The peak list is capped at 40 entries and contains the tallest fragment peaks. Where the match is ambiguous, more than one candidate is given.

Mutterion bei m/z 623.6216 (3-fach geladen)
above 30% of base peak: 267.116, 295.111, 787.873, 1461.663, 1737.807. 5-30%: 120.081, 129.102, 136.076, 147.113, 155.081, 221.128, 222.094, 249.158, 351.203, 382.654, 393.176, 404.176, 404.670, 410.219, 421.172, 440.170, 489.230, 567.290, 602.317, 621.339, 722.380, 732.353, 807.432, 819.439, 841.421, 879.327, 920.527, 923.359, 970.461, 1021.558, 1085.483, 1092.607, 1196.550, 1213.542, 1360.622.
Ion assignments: 120.08 = imm. F | 129.10 = y1-H2O | 136.08 = imm. Y | 147.11 = y1 | 267.12 = a2 | 295.11 = b2 | 351.20 = y3 | 410.22 = y8(2+) | 621.34 = y6 | 722.38 = y7 | 787.87 = y14(2+) | 819.44 = y8 | 970.46 = y9 | 1085.48 = y10 | 1213.54 = y11 | 1360.62 = y12 | 1461.66 = y13 | 1737.81 = y15
Hits:
1. MYITFQDEPTGNVGFK, carrying a sodium ion in place of a proton (+21.982 Da) at an undetermined site, fairly confident, 90%

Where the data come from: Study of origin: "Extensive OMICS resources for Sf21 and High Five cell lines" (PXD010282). The study's record names Spodoptera frugiperda and Trichoplusia ni. The sample: strain: High Five; material: cells; extract: tryptic peptides, high pH reversed-phase prefractionated; method: MaxQuant Andromeda peak list, HCD FTMS. Peptides were generated by digestion with trypsin. Where isotope peaks gave a fragment's charge, it was converted to its singly charged m/z.